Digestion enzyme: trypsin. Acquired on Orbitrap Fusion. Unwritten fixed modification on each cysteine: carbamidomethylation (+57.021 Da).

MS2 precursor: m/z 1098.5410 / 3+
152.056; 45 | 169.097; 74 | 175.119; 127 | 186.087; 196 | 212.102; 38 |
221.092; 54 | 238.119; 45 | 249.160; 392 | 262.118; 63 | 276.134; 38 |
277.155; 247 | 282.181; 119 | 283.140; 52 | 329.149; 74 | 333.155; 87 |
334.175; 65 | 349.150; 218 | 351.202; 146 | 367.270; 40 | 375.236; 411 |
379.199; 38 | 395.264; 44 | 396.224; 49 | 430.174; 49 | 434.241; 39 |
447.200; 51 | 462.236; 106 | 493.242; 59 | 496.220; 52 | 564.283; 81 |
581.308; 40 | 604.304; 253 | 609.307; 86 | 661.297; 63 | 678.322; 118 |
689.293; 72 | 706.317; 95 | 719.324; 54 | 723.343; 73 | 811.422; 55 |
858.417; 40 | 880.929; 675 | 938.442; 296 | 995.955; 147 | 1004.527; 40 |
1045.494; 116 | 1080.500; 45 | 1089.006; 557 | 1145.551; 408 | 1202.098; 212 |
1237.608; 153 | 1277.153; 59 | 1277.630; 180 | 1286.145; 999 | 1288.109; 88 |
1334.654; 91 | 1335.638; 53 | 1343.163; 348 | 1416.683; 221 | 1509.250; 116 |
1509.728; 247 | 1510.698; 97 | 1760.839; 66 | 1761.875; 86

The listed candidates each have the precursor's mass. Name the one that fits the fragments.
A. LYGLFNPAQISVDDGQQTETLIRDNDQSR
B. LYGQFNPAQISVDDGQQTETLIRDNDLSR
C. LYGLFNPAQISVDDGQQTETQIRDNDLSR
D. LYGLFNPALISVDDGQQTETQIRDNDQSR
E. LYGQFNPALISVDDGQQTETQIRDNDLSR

It's E: LYGQFNPALISVDDGQQTETQIRDNDLSR. Looking at matched b and y ions, we get 13 for A, 15 for B, 16 for C, 4 for D and 23 for E.

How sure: secure
Matched peaks:
* 175.119 = y1
* 375.236 = y3
* 604.304 = y5
* 719.324 = y6
* 1760.839 = y15
* 880.929 = y15^2
* 938.442 = y16^2
* 995.955 = y17^2
* 1045.494 = y18^2
* 1089.006 = y19^2
* 1145.551 = y20^2
* 1202.098 = y21^2
* 1237.608 = y22^2
* 1286.145 = y23^2
* 1343.163 = y24^2
* 1416.683 = y25^2
* 1509.250 = y27^2
* 277.155 = b2
* 334.175 = b3
* 462.236 = b4
* 609.307 = b5
* 723.343 = b6
* 1004.527 = b9
* 858.417 = y7-NH3
* 1080.500 = y19-NH3^2
* 1277.153 = y23-H2O^2
* 1277.630 = y23-NH3^2
* 1334.654 = y24-NH3^2
* 706.317 = b6-NH3
* 249.160 = a2
* 434.241 = a4
* 581.308 = a5
* 169.097 = internal-PA
* 186.087 = internal-GQ
* 212.102 = internal-NP
* 221.092 = internal-YG
* 262.118 = internal-FN
* 276.134 = internal-QF
* 282.181 = internal-PAL
* 283.140 = internal-NPA
* 333.155 = internal-GQF
* 349.150 = internal-YGQ
* 395.264 = internal-PALI
* 396.224 = internal-NPAL
* 447.200 = internal-GQFN
* 496.220 = internal-YGQF